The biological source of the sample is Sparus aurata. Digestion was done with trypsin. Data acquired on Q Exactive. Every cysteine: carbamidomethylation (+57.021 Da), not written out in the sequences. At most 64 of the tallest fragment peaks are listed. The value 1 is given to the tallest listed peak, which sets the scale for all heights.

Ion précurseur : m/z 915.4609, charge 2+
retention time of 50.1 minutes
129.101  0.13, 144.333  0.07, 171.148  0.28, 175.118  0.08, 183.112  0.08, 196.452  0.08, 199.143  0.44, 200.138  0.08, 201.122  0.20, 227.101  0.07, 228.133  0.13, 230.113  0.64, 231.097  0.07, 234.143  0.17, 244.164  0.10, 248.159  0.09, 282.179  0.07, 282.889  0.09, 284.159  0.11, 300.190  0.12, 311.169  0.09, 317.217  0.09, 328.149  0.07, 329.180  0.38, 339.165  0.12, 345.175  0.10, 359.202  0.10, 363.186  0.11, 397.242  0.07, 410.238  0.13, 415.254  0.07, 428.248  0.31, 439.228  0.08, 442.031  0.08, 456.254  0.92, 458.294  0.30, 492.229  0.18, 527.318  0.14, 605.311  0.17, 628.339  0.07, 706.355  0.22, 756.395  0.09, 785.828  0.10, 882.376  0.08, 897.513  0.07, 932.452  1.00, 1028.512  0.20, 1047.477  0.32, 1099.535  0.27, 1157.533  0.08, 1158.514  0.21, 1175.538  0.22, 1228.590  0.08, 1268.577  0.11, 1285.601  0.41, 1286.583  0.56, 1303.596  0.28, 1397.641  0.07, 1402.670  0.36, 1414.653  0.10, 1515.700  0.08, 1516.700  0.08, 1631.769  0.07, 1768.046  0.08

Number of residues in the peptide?
16 amino acid residues.

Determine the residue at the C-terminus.
That is lysine (K).

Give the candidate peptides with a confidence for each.
VVTQVQQDPETLEESK
Conf.: 99%

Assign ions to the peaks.
* 932.452 = y8
* 230.113 = TQ internal
* 199.143 = b2
* 329.180 = VTQ internal
* 1402.670 = y12
* 1047.477 = y9
* 428.248 = b4
* 1303.596 = y11
* 171.148 = a2
* 1175.538 = y10
* 706.355 = y6
* 1158.514 = y10-NH3
* 201.122 = VT internal
* 492.229 = y4
* 234.143 = y2
* 605.311 = y5
* 527.318 = b5
* 129.101 = y1-H2O
* 228.133 = QV internal
* 410.238 = b4-H2O
* 300.190 = b3
* 363.186 = y3
* 345.175 = y3-H2O
* 311.169 = VTQ-H2O internal
* 1157.533 = y10-H2O
* 183.112 = VT-H2O internal
* 200.138 = QV-CO internal
* 282.179 = b3-H2O
* 1631.769 = y14
* 231.097 = ET internal
* 328.149 = PET internal
* 227.101 = PE internal

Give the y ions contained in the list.
y2, y3, y4, y5, y6, y8, y9, y10, y11, y12 and y14.

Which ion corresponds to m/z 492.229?
m/z 492.229 = y4; the last 4 residues (EESK), charge 1+.